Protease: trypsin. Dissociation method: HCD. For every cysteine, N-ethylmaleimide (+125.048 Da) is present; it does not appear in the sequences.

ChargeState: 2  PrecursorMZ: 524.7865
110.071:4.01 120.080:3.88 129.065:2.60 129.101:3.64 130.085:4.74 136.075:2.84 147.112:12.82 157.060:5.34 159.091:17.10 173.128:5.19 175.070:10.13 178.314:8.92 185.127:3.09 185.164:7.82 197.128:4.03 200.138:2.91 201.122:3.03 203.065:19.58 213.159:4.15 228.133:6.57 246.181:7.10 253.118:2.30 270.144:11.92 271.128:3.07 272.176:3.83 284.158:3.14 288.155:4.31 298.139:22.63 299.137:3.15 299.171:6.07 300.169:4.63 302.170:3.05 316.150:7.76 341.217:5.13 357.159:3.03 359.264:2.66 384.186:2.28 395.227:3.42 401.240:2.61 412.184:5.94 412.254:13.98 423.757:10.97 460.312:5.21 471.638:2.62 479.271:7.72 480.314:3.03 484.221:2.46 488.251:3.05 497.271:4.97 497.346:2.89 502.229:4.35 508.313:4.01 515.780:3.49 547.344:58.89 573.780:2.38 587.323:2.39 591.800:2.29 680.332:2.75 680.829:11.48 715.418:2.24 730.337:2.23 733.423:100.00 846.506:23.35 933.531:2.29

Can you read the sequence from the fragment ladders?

The precursor has m/z 524.7865 and charge 2+, which gives a neutral mass of 1047.558 Da.

The y ions, taken from the C-terminus, build up from water plus a proton (19.018):
y1 147.112: +128.094 = K
y2 246.181: +99.069 = V
y3 359.264: +113.083 = L/I
y4 460.312: +101.048 = T
y5 547.344: +87.032 = S
y6 733.423: +186.079 = W
y7 846.506: +113.083 = L/I
y8 933.531: +87.025 = S
Taking the last y ion from MH+ leaves 115.03 = a mass that would fit D

Reading from the N-terminal end, the b series starts at a proton (1.007):
b2 203.065: +202.058 = possibly A + M, or D + S (order not shown)
b3 316.150: +113.085 = L/I
b4 502.229: +186.079 = W

What the steps support is <115.03>SLWSTLVK; they leave the rest open. L is written for L/I.

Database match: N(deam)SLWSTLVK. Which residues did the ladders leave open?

115.03 Da is N(deam), whose residues add up to 115.027.
Whole peptide: calculated 1047.560 Da, measured 1047.558.

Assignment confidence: 0.99
Labelled peaks: y1 +K 147.112 | y2 +V 246.181 | y3 +L 359.264 | y4 +T 460.312 | y5 +S 547.344 | y6 +W 733.423 | y7 +L 846.506 | y7²⁺ 423.757 | y8 +S 933.531 | b2 +N(deam)S 203.065 | b3 +L 316.150 | b4 +W 502.229 | y1-H2O 129.101 | y1-NH3 130.085 | y6-H2O 715.418 | b3-H2O 298.139 | b4-H2O 484.221 | a2 175.070 | a3 288.155 | prec-H2O²⁺ 515.780 | int SL-CO 173.128 | int LV-CO 185.164 | int SL 201.122 | int LV 213.159 | int LW-CO 272.176 | int STL-H2O 284.158 | int LW 300.169 | int STL 302.170 | int STLV 401.240 | int LWST 488.251 | imm(W) 159.091